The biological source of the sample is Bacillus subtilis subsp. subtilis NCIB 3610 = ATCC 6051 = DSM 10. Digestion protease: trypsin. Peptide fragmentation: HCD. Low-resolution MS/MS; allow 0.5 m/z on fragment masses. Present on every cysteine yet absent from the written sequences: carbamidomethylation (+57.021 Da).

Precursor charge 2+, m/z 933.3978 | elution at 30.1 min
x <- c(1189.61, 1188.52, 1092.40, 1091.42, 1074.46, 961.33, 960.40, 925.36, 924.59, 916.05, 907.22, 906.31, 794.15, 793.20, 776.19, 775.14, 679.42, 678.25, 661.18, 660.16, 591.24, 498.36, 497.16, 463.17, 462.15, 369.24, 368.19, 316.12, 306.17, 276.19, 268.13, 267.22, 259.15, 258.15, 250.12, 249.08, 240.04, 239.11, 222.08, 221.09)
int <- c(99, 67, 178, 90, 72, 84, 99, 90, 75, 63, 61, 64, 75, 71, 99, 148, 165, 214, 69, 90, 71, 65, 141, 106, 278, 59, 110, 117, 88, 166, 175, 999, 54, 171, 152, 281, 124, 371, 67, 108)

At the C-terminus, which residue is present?
That is lysine (K).

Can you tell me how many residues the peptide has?
The peptide is 15 residues long.

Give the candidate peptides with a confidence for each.
HETEYDGQLDSEWEK
Certainty: 99%
Next best: none

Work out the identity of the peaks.
a2 (239.11) | b2-H2O (249.08) | y2-H2O (258.15) | b2 (267.22) | y2 (276.19) | b3 (368.19) | y3 (462.15) | y3 iso1 (463.17) | b4 (497.16) | y4 (591.24) | b5 (660.16) | y5 (678.25) | b6 (775.14) | y6 (793.20) | y7 (906.31) | precursor-H2O 2+ (924.59) | b8 (960.40) | y9-NH3 (1074.46) | y9 (1091.42)

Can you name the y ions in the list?
y2, y3, y4, y5, y6, y7 and y9.

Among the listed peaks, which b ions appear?
b2, b3, b4, b5, b6 and b8.

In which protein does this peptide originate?
HTH-type transcriptional regulator SinR (sinR, P06533), residues 66 to 80.